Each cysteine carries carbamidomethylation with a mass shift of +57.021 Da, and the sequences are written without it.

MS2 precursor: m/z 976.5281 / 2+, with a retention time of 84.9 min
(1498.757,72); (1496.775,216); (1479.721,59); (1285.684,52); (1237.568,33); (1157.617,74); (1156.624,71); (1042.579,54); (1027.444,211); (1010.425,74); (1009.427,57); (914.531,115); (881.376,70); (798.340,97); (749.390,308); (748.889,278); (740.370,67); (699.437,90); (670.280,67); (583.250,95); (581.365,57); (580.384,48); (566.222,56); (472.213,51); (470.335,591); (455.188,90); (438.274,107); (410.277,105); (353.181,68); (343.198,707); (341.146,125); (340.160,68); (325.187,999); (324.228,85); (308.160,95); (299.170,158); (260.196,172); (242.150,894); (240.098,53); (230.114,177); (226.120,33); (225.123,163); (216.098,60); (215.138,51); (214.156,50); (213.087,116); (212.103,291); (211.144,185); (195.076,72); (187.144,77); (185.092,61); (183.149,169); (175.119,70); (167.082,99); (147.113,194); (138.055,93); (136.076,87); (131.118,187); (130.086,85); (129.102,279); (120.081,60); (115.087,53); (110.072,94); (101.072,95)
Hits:
1. IQTLPNQN[Deamidated]QSQTQPLLK	0.65
2. IQTLPNQ[Deamidated]NQSQTQPLLK	0.20
3. IQTLPNQNQ[Deamidated]SQTQPLLK	0.10
These differ only in where the modification sits.
Protein match: Cell division cycle and apoptosis regulator protein 1 (CCAR1, Q8IX12)
Protein's organism: Homo sapiens
Precursor neutral mass: 1951.042 Da
Peaks accounted for (first sequence): 325.19 (b3-H2O); 242.15 (b2); 343.20 (b3); 470.34 (y4); 749.39 (y13(2+) 13C); 212.10 (internal-PN); 129.10 (y1-H2O); 748.89 (y13(2+)); 1496.78 (y13); 147.11 (y1); 211.14 (internal-LP); 230.11 (internal-QT); 260.20 (y2); 183.15 (internal-LP-CO); 225.12 (b2-NH3); 914.53 (y8); 438.27 (b4-H2O); 101.07 (imm Q); 583.25 (internal-PNQN[Deamidated]Q); 699.44 (y6); 455.19 (internal-PNQN[Deamidated]); 130.09 (y1-NH3); 324.23 (internal-PLL); 187.14 (internal-TL-CO); 1157.62 (y10); 340.16 (internal-PNQ); 670.28 (internal-PNQN[Deamidated]QS); 740.37 (y13-NH3(2+)); 216.10 (internal-QS); 581.37 (y5-NH3); 1285.68 (y11); 215.14 (internal-TL); 214.16 (a2); 226.12 (internal-QP)

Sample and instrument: Taxon: Homo sapiens. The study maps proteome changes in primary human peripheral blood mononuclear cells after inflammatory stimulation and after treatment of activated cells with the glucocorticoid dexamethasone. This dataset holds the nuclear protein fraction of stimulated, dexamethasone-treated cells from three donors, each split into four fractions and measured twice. The sample: material: peripheral blood mononuclear cells; treatment: inflammatory stimulation plus dexamethasone; extract: nuclear proteins; method: Q Exactive LC-MS/MS. For digestion, trypsin was used. Method used for fragmentation: HCD.